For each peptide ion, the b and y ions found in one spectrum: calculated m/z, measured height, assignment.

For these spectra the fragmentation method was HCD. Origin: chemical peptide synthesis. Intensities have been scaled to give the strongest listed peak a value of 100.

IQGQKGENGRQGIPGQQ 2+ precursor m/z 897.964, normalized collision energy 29
147.076/10% [y1], 242.150/14% [b2], 275.135/3% [y2], 299.171/3% [b3], 332.156/3% [y3], 427.230/5% [b4], 429.209/100% [y4], 555.325/2% [b5],
612.346/2% [b6], 627.321/3% [b12^2], 683.863/7% [b13^2], 684.853/7% [y13^2], 732.389/3% [b14^2], 741.389/3% [b7], 777.393/14% [y15^2], 824.929/12% [b16^2],
841.422/5% [y16^2], 940.496/5% [y9], 1054.539/5% [y10], 1068.554/3% [b10], 1183.581/3% [y11], 1196.613/5% [b11], 1240.603/24% [y12], 1253.635/5% [b12],
1366.719/52% [b13], 1368.698/16% [y13], 1520.793/2% [b15], 1553.778/9% [y15]

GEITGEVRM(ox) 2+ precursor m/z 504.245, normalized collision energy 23
166.053/11% [y1], 187.071/22% [b2], 300.155/26% [b3], 322.154/7% [y2], 354.671/5% [y6^2], 401.203/27% [b4], 411.213/47% [y7^2], 421.223/10% [y3],
458.225/2% [b5], 550.265/8% [y4], 587.267/3% [b6], 607.287/70% [y5], 686.336/3% [b7], 708.334/100% [y6], 821.419/20% [y7], 842.437/8% [b8]

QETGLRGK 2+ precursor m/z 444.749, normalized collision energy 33
147.113/22% [y1], 204.134/6% [y2], 258.108/8% [b2], 265.674/8% [y5^2], 316.198/28% [y6^2], 360.235/15% [y3], 371.696/33% [b7^2], 380.719/2% [y7^2],
473.319/15% [y4], 530.341/61% [y5], 631.389/100% [y6], 760.431/18% [y7]

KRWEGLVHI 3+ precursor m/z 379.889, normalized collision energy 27
132.102/90% [y1], 269.161/100% [y2], 368.229/41% [y3], 435.253/23% [b7^2], 503.783/39% [b8^2], 505.283/33% [y8^2], 538.335/38% [y5], 770.431/33% [b6],
853.457/28% [y7], 869.499/39% [b7]

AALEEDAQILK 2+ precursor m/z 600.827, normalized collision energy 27
143.081/18% [b2], 147.113/13% [y1], 256.166/24% [b3], 260.197/11% [y2], 373.281/8% [y3], 385.208/9% [b4], 473.248/2% [y8^2], 501.340/6% [y4],
514.251/2% [b5], 529.790/35% [y9^2], 565.309/2% [y10^2], 572.377/13% [y5], 629.278/2% [b6], 687.404/30% [y6], 700.315/2% [b7], 816.446/93% [y7],
828.373/4% [b8], 941.457/5% [b9], 945.489/100% [y8], 1054.542/2% [b10], 1058.573/32% [y9], 1129.610/2% [y10]

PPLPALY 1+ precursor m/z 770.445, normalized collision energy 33
182.081/5% [y1], 195.113/19% [b2], 295.165/27% [y2], 308.197/91% [b3], 366.202/7% [y3], 405.250/17% [b4], 463.255/100% [y4], 476.287/26% [b5],
576.339/9% [y5], 589.371/45% [b6], 673.392/14% [y6]